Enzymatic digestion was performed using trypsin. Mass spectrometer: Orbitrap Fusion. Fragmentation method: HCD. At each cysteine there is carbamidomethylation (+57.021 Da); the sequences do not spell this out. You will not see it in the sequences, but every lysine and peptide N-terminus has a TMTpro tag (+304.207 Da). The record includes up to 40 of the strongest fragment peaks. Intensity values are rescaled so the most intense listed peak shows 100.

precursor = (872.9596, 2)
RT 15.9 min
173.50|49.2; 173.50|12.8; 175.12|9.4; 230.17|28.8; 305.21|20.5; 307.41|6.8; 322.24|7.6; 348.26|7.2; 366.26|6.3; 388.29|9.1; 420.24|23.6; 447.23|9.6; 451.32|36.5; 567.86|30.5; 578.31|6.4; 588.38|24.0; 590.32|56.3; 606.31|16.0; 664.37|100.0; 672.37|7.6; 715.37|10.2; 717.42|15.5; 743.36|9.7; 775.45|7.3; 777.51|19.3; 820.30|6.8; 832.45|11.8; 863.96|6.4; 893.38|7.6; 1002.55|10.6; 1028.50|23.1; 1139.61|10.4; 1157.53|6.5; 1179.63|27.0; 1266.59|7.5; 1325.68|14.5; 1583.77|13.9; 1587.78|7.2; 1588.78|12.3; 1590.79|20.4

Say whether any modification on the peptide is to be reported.
No, nothing to report.

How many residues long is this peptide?
10 residues long.

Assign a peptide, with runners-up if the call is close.
DGEHGLDEHK [confident]

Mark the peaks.
- intact tag, 305.21
- b1, 420.24
- y1, 451.32
- a3, 578.31
- y2, 588.38
- b3, 606.31
- a4, 715.37
- y3, 717.42
- b4, 743.36
- y4, 832.45
- precursor-H2O^2+, 863.96
- y6, 1002.55
- b7, 1028.50
- y7, 1139.61
- b8, 1157.53
- y9, 1325.68